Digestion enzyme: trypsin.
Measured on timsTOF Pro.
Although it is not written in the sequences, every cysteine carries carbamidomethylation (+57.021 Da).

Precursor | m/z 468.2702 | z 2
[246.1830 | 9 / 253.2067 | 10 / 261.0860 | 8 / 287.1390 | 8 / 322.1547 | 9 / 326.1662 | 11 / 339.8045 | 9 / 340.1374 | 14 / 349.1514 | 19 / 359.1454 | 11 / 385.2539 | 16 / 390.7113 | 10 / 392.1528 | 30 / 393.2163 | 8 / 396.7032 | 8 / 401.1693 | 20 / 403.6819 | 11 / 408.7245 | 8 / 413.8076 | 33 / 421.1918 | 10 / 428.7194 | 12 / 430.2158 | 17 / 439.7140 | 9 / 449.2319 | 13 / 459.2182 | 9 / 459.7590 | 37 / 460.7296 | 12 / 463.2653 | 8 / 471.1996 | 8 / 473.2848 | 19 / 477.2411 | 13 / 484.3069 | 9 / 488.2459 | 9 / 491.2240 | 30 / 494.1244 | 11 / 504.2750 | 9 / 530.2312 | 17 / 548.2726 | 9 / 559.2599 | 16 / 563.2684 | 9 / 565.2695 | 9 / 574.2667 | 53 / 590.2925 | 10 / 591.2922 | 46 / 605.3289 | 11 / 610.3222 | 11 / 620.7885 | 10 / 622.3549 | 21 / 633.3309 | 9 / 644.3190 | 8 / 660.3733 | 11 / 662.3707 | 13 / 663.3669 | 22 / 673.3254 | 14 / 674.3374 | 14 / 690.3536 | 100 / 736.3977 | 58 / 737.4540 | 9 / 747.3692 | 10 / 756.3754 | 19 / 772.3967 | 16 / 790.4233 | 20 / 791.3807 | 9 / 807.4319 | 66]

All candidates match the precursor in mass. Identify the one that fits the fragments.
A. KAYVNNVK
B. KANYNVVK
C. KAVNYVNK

B, i.e. KANYNVVK.

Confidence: 0.99
Fragment annotation: 246.1830 is y2; 287.1390 is b5-H2O^2+; 349.1514 is internal ANY; 392.1528 is internal NYN; 459.7590 is parent-NH3^2+; 477.2411 is b4; 491.2240 is internal NYNV; 574.2667 is b5-NH3; 591.2922 is b5; 605.3289 is y5-NH3; 622.3549 is y5; 673.3254 is b6-NH3; 690.3536 is b6; 736.3977 is y6; 772.3967 is b7-NH3; 790.4233 is y7-NH3; 807.4319 is y7